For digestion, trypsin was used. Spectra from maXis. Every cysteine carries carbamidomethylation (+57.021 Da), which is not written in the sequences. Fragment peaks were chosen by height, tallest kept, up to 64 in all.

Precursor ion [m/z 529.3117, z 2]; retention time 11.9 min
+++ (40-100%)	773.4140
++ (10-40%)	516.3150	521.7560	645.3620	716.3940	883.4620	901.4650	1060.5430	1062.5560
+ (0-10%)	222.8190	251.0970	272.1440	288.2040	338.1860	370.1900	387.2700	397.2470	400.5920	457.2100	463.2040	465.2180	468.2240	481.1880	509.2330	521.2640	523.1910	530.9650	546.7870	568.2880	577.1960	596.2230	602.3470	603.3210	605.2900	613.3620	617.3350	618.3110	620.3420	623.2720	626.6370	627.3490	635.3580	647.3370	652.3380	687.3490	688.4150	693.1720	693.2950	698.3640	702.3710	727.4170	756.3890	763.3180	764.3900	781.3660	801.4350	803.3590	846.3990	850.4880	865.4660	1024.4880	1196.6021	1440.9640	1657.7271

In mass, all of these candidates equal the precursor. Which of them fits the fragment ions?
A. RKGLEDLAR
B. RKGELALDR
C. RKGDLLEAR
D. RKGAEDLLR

RKGAEDLLR, listed as D.

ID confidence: 95%
Ions assigned:
* 773.4140 = y7
* 516.3150 = y4
* 645.3620 = y5
* 716.3940 = y6
* 627.3490 = y5-H2O
* 288.2040 = y2
* 756.3890 = y7-NH3